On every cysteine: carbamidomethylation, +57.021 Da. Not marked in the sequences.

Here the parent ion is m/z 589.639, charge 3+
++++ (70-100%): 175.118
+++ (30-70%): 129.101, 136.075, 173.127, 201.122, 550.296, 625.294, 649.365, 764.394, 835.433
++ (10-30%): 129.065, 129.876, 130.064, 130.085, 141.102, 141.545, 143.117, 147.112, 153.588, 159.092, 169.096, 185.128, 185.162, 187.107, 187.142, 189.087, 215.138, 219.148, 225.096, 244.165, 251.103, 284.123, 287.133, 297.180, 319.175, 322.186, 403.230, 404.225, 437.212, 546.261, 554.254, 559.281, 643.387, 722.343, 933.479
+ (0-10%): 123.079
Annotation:
* 175.118 = y1
* 403.230 = y3
* 550.296 = y4
* 649.365 = y5
* 764.394 = y6
* 189.087 = b2
* 554.254 = b5
* 625.294 = b6
* 722.343 = b7
* 835.433 = b8
* 287.133 = y2-17
* 284.123 = internal-PAD
* 322.186 = internal-LHA
* 437.212 = internal-DLHA
Candidates, best first:
  TSDLHAPLPADVFVER (confident, 99%)
Chemical formula: C79H123N21O25 | Calculated monoisotopic mass: 1765.8999 Da | Explained intensity: 45% | From protein: Pyrroloquinoline-quinone synthase (pqqC, A0A0K2G8M0) | Organism: Nitrospira moscoviensis | Neutral mass: 1765.895 Da | Residues whose order the peaks leave open: T1-S2, D3-H5, P9-A10, V14-E15

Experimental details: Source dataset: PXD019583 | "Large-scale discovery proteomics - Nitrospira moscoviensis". The sample was obtained from Nitrospira moscoviensis. Experimental condition: run type: fraction series; strain: M-1; genome: NZ_CP011801.1; material: cells; medium: NOB mineral salts medium with nitrite; setting: membrane bioreactor, steady state; extract: soluble protein fraction, high pH reversed-phase fractionated; fraction: high pH fraction 4. Protein digestion was performed with trypsin. Instrument used: Q Exactive.